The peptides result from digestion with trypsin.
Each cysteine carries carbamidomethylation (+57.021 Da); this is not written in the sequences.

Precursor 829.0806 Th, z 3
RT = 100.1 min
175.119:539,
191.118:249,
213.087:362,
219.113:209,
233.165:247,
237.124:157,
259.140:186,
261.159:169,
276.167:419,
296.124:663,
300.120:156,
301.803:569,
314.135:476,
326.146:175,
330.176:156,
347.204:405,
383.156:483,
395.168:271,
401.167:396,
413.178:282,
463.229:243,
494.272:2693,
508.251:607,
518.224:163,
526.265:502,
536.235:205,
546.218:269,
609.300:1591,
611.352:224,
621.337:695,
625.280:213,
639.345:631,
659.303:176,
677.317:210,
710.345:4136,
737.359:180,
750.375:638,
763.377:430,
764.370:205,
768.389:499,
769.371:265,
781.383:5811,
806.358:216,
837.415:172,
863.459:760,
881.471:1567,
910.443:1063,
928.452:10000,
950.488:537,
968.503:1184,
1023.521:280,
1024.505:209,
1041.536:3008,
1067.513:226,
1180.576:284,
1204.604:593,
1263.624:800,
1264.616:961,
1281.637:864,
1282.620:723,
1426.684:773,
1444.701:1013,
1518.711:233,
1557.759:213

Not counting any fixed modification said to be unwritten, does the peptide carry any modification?
Negative.

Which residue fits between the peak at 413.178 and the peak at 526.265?
A gap of 113.087 fits leucine or isoleucine (L/I), residue mass 113.084.

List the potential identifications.
GGGPGSLIEISPDTYLFATDFATR
Certainty: 0.99

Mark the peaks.
y1 at 175.12; internal FA-28 at 191.12; internal PD at 213.09; internal FA at 219.11; internal LF-28 at 233.17; y2-17 at 259.14; internal LF at 261.16; y2 at 276.17; internal PDT-18 at 296.12; internal SPD at 300.12; internal PDT at 314.14; b5 at 326.15; y3-17 at 330.18; y3 at 347.20; b6-18 at 395.17; internal SPDT at 401.17; b6 at 413.18; y4 at 494.27; b7-18 at 508.25; b7 at 526.27; y5 at 609.30; a8 at 611.35; b8-18 at 621.34; b8 at 639.35; y6 at 710.35; b9-18 at 750.38; y7-18 at 763.38; b9 at 768.39; y7 at 781.38; b10-18 at 863.46; b10 at 881.47; y8-18 at 910.44; y8 at 928.45; b11-18 at 950.49; b11 at 968.50; y9-18 at 1023.52; y9-17 at 1024.51; y9 at 1041.54; b13 at 1180.58; y10 at 1204.60; b14-18 at 1263.62; b14 at 1281.64; b15-18 at 1426.68; b15 at 1444.70

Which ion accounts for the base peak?
m/z 928.452, ion y8, the last 8 residues (FATDFATR), charge 1+.